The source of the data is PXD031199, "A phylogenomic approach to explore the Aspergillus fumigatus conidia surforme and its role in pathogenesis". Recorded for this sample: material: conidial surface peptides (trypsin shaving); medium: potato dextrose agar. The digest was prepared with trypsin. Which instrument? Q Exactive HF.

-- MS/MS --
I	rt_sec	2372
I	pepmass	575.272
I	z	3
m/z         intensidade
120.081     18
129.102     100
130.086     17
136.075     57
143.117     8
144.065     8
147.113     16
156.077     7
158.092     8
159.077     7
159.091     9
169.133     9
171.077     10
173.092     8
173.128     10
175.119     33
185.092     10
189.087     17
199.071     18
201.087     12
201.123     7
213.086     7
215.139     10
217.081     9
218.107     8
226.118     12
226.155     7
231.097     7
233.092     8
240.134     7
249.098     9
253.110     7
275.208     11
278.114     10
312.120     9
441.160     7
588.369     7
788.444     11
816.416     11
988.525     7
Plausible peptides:
1. [Acetyl]-ADTEYNAEEAAEIKK: 90%
Mods: acetylation on the N-terminus
Elemental formula: C73H114N18O30
Calculated mass: 1722.7948 Da
Explained intensity: 46%
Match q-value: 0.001
Precursor neutral mass: 1722.794 Da
Matched peaks: 129.102 [y1-H2O], 130.086 [y1-NH3], 136.075 [imm Y], 147.113 [y1], 201.087 [a2], 275.208 [y2], 312.120 [b3-H2O], 441.160 [b4-H2O], 588.369 [y5], 788.444 [y7], 988.525 [y9]